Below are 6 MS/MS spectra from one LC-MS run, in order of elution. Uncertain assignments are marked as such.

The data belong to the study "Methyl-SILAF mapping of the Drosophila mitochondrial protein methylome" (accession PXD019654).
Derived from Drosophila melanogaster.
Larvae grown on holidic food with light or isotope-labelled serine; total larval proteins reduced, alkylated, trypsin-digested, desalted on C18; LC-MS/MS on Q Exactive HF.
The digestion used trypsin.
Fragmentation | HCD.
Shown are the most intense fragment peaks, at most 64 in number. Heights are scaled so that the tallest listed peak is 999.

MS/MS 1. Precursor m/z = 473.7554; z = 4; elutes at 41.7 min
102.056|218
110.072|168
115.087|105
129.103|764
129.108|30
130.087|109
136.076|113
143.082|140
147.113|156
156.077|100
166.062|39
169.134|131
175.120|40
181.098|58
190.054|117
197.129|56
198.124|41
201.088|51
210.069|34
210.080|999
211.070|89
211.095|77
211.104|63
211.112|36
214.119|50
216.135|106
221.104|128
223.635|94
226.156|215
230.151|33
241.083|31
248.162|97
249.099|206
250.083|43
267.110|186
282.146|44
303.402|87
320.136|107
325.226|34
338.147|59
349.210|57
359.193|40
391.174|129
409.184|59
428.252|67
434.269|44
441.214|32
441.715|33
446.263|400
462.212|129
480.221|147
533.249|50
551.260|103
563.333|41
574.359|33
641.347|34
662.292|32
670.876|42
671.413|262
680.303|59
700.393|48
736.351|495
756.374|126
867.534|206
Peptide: EHAAAAEESKPVPKPTTK as its M+1 isotope
Estimated probability: 99%
Fragment ions:
102.056 → a1
110.072 → Imm-H
115.087 → int AA-CO
129.103 → y1-H2O
130.087 → y1-NH3
143.082 → int AA
147.113 → y1
169.134 → int PV-CO
197.129 → int PV
198.124 → int SK-H2O
201.088 → int AE
214.119 → int AAA
216.135 → int SK
223.635 → y4++
226.156 → int KP
230.151 → y2-H2O
248.162 → y2
249.099 → b2-H2O
267.110 → b2
320.136 → b3-H2O
325.226 → int KPV
338.147 → b3
349.210 → y3
391.174 → b4-H2O
409.184 → b4
428.252 → y4-H2O
434.269 → y8++
446.263 → y4
462.212 → b5-H2O
480.221 → b5
533.249 → b6-H2O
551.260 → b6
574.359 → y5
662.292 → b7-H2O
670.876 → y12++
671.413 → y6
680.303 → b7
867.534 → y8

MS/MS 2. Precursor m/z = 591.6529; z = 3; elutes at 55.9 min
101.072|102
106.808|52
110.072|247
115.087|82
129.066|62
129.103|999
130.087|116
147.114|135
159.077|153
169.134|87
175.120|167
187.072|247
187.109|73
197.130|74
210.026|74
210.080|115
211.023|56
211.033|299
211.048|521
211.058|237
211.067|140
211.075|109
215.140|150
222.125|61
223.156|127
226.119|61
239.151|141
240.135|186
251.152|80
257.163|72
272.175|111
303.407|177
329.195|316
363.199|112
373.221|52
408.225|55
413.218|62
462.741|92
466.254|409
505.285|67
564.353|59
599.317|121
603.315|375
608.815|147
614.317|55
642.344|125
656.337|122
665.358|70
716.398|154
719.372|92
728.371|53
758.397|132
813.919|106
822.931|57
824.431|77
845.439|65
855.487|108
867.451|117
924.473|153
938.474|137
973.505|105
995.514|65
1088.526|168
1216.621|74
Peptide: KQWLKDQELHHGPR as its M+1 isotope
Estimated probability: 99%
Fragment ions:
101.072 → Imm-Q
110.072 → Imm-H
175.120 → y1
222.125 → b3++
239.151 → b2-H2O
240.135 → b2-NH3
257.163 → b2
272.175 → y2
329.195 → y3
466.254 → y4
603.315 → y5
608.815 → y10++
665.358 → y11++
716.398 → y6
758.397 → y12++
813.919 → y13-NH3++
845.439 → y7
973.505 → y8
1088.526 → y9
1216.621 → y10

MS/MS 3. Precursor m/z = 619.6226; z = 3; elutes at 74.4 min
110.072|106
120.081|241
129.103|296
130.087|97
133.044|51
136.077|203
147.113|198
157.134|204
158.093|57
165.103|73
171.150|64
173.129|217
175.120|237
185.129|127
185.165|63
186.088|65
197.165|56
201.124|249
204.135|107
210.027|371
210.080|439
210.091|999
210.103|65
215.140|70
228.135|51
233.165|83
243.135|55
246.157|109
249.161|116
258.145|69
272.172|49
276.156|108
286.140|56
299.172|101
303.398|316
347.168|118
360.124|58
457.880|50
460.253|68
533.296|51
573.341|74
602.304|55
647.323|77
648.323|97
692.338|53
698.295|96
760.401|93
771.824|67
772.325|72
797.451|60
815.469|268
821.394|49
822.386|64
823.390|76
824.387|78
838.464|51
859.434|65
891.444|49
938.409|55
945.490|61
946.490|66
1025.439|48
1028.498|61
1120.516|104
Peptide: ISIFC[Carbamidomethyl]DGGDDKDKEEK as its M+1 isotope
Estimated probability: 99%
Fragment ions:
120.081 → Imm-F
129.103 → y1-H2O
130.087 → y1-NH3
133.044 → Imm-C(cam)
147.113 → y1
173.129 → a2
201.124 → b2
258.145 → y2-H2O
276.156 → y2
533.296 → y4
648.323 → y5
698.295 → y12++
771.824 → y13++
772.325 → y13++ iso1
891.444 → y7
1120.516 → y10

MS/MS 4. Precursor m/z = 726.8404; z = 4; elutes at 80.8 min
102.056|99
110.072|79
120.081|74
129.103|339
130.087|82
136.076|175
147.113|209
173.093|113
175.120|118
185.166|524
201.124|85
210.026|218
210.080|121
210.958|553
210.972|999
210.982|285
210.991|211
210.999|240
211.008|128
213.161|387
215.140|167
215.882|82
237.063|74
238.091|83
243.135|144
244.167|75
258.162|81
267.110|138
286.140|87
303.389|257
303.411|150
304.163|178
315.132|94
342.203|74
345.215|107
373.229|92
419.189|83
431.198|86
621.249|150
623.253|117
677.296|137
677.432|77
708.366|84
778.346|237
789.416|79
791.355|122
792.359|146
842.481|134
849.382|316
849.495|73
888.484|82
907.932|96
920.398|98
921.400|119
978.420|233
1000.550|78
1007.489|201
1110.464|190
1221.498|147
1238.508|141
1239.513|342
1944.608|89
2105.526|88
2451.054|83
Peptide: EHGAPVDEN[Deamidated]RHLGDLGNIEATGDC[Carbamidomethyl]PTK as its M+1 isotope
Estimated probability: 45%
Other contenders: EHGAPVDENRHLGDLGN[Deamidated]IEATGDC[Carbamidomethyl]PTK as its M+1 isotope (confidence 40%); EHGAPVDENRHLGDLGNIEATGDC[Carbamidomethyl]PTK as its M+2 isotope (confidence 5%)
The extra dalton could be deamidation or an isotope peak.
Fragment ions (best match):
102.056 → a1
110.072 → Imm-H
129.103 → y1-H2O
130.087 → y1-NH3
147.113 → y1
267.110 → b2
345.215 → y3
677.296 → y6
778.346 → y7
849.382 → y8
978.420 → y9

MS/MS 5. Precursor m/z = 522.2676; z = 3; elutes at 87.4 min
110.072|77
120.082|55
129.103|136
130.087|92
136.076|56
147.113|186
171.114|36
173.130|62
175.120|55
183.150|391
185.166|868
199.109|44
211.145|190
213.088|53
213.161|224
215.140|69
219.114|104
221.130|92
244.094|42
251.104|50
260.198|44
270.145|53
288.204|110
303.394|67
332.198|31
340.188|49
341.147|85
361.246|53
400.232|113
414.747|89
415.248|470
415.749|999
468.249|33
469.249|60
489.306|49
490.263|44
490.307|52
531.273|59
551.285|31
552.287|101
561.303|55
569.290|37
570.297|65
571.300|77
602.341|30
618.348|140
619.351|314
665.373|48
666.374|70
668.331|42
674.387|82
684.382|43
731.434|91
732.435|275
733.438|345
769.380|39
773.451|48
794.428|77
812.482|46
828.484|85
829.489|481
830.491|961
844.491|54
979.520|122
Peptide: IPDQMPLTHMPQR as its M+1 isotope
Estimated probability: 90%
Fragment ions:
110.072 → Imm-H
175.120 → y1
183.150 → a2
211.145 → b2
400.232 → y3
490.263 → y8++
531.273 → y4
668.331 → y5
769.380 → y6
979.520 → y8

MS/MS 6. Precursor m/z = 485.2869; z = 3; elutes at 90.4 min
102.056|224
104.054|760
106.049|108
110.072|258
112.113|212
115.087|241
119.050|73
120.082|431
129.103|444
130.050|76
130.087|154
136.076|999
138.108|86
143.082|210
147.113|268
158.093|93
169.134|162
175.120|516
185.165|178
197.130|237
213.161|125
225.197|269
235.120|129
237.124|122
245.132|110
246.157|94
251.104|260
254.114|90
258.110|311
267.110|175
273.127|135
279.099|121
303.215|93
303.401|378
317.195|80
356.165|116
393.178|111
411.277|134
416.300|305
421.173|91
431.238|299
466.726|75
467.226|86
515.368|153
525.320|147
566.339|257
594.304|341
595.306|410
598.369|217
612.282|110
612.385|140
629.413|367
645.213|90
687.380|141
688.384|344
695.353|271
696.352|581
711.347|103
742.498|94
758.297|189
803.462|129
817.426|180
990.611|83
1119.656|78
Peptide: VPHETFINVLKR as its M+1 isotope
Estimated probability: 99%
Fragment ions:
102.056 → Imm-E
110.072 → Imm-H
120.082 → Imm-F
158.093 → y1-NH3
169.134 → a2
175.120 → y1
197.130 → b2
303.215 → y2
416.300 → y3
515.368 → y4
612.282 → int PHETF
612.385 → y5-NH3
629.413 → y5
711.347 → b6
742.498 → y6
990.611 → y8
1119.656 → y9